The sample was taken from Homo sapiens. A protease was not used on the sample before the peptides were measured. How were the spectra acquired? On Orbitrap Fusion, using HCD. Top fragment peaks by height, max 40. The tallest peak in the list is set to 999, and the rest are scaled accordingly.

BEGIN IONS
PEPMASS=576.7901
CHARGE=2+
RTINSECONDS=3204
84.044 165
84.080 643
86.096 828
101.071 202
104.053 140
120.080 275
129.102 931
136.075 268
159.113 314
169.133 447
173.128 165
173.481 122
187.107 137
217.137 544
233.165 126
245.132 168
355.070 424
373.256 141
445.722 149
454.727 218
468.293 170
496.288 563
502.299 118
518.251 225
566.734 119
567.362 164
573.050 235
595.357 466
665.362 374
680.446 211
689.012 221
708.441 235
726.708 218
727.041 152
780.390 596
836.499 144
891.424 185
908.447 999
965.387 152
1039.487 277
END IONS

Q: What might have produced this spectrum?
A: IMQDYERVV
ID confidence: confident, 99%

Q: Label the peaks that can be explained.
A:
mz,ion
373.256,y_3 +RVV
502.299,y_4 +E
665.362,y_5 +Y
780.390,y_6 +D
908.447,y_7 +Q
454.727,y_7++
1039.487,y_8 +M
245.132,b_2 +IM
518.251,b_8++
891.424,y_7-NH3
445.722,y_7-H2O++
217.137,a_2
84.044,immonium E-H2O
86.096,immonium L/I
101.071,immonium Q
104.053,immonium M
136.075,immonium Y